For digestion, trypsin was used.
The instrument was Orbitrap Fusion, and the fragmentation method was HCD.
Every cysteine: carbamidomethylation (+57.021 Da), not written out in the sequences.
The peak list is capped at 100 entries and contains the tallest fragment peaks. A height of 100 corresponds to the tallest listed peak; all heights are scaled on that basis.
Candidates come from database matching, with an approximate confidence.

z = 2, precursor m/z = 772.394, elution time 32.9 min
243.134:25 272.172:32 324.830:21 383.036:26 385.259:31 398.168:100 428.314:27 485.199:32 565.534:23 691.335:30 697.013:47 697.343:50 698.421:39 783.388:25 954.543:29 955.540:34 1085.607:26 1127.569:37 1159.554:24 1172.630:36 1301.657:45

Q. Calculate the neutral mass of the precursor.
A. 1542.773 Da, calculated as (m/z − 1.00728) × 2.

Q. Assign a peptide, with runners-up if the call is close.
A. IEESMQQALELPR
Match confidence: 99%

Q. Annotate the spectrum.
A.
  243.134 b2
  272.172 y2
  385.259 y3
  698.421 y6
  954.543 y8
  955.540 y8 isotope
  1172.630 y10
  1301.657 y11